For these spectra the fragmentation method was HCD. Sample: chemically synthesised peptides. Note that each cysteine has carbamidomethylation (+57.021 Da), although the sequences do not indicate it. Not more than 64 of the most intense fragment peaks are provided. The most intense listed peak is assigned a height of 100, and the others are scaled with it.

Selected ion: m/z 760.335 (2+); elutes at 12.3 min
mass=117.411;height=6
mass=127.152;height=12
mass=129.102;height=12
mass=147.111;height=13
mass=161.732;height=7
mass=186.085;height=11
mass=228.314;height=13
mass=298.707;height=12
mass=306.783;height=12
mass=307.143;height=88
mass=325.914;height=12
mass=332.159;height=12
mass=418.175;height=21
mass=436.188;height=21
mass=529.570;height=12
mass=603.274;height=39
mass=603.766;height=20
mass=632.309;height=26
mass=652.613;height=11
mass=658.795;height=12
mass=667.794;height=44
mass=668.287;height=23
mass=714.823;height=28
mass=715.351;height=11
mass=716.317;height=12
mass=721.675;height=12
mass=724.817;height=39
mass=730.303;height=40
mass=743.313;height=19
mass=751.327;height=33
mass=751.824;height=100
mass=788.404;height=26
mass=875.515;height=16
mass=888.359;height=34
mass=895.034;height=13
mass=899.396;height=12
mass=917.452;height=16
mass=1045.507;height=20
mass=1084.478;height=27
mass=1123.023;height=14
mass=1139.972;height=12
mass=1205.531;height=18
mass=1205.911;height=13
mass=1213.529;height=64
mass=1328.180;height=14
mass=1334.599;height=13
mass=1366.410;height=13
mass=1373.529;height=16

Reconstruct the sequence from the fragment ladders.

Since the precursor at m/z 760.335 has charge 2+, its neutral mass is 1518.655 Da.

y series | from C-terminus | start H2O + H+ (19.018):
y1 147.111: +128.093 = K
y2 307.143: +160.032 = C(+57.02)
y3 436.188: +129.045 = E
y5 632.309: +196.121 = a gap, perhaps P + V
y6 788.404: +156.095 = R
y7 917.452: +129.048 = E
y8 1045.507: +128.055 = Q
y9 1205.531: +160.024 = C(+57.02)
Interval from the last y ion to the full peptide (MH+): 314.13 = a gap, perhaps Q + W

The b series is read from the N-terminus and starts from a proton (1.007):
b2 186.085: +185.078 = a gap, perhaps A + N, or G + Q
b ion 888.359: +702.274 = an unread stretch
b ion 1084.478: +196.119 = a gap, perhaps P + V
b ion 1213.529: +129.051 = E
(MH+ - H2O) less the final b ion: 288.12 = a gap, perhaps C(+57.02) + K

Between the cleavages of b 186.085 and y 1205.531, by the precursor mass: 129.05 = E

Putting the steps together: [185.078 Da]ECQER[196.119 Da]ECK. This is not a full sequence.

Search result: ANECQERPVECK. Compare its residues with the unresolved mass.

AN accounts for the 185.078 gap (calc. 185.080).
PV accounts for the 196.119 gap (calc. 196.121).
Its calculated mass is 1518.656 Da, and the precursor gives 1518.655.

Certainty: 99%
Identified fragments: 751.824 (precursor-NH3^2) | 307.143 (y2) | 1213.529 (b10) | 667.794 (y10^2) | 603.274 (y9^2) | 724.817 (y11^2) | 888.359 (b7) | 751.327 (precursor-H2O^2) | 1084.478 (b9) | 788.404 (y6) | 632.309 (y5) | 418.175 (y3-H2O) | 436.188 (y3) | 1045.507 (y8) | 1205.531 (y9) | 917.452 (y7) | 147.111 (y1) | 1334.599 (y10) | 658.795 (y10-H2O^2) | 716.317 (y11-NH3^2) | 129.102 (y1-H2O) | 186.085 (b2)